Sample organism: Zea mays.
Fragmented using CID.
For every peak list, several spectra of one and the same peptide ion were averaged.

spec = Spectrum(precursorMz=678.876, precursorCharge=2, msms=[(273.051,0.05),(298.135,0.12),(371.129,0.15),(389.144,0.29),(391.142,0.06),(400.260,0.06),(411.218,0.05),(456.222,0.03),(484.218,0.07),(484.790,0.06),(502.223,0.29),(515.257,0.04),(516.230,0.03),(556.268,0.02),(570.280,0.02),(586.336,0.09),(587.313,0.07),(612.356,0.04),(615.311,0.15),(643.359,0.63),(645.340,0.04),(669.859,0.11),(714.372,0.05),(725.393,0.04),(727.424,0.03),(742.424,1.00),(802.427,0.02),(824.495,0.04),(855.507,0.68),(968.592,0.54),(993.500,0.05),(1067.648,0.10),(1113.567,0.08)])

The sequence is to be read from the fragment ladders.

The uncharged mass of the precursor at m/z 678.876 (2+) is 1355.737 Da.

We read the y series from the C-terminus, starting from water plus a proton (19.018):
y? 400.260: +381.242 = a stretch that the mass alone does not identify
y? 586.336: +186.076 = W
y? 643.359: +57.023 = G
y? 742.424: +99.065 = V
y? 855.507: +113.083 = L/I
y? 968.592: +113.085 = L/I
y? 1067.648: +99.056 = V
Step from the last y ion to MH+: 289.10 = possibly C + W (order not shown)

With a proton (1.007) as the starting point, the b ladder from the N-terminus reads:
b? 389.144: +388.137 = a stretch that the mass alone does not identify
b? 502.223: +113.079 = L/I
b? 615.311: +113.088 = L/I
b? 714.372: +99.061 = V
b? 1113.567: +399.195 = a stretch that the mass alone does not identify
From the last b ion up to MH+ less water: 225.17 = possibly K + P (order not shown)

Across the two ladders, b 1113.567 to the complement of y 400.260: 156.08 = R

So far the sequence reads [gap 289.10]VLLVGWR[gap 225.17], with masses in place of the unread parts. Each L may be isoleucine.

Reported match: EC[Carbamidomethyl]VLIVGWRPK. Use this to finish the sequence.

289.10: EC[Carbamidomethyl], 289.073 by calculation
225.17: PK, 225.148 by calculation
Peptide mass: 1355.738 Da (calculated).

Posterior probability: 99%
Peak annotations:
- y3, 400.260
- y4, 586.336
- y5, 643.359
- y6, 742.424
- y7, 855.507
- y8, 968.592
- y8^2, 484.790
- y9, 1067.648
- b3, 389.144
- b4, 502.223
- b5, 615.311
- b6, 714.372
- b9, 1113.567
- y6-17, 725.393
- b3-18, 371.129
- b4-18, 484.218
- a5, 587.313
- p-18^2, 669.859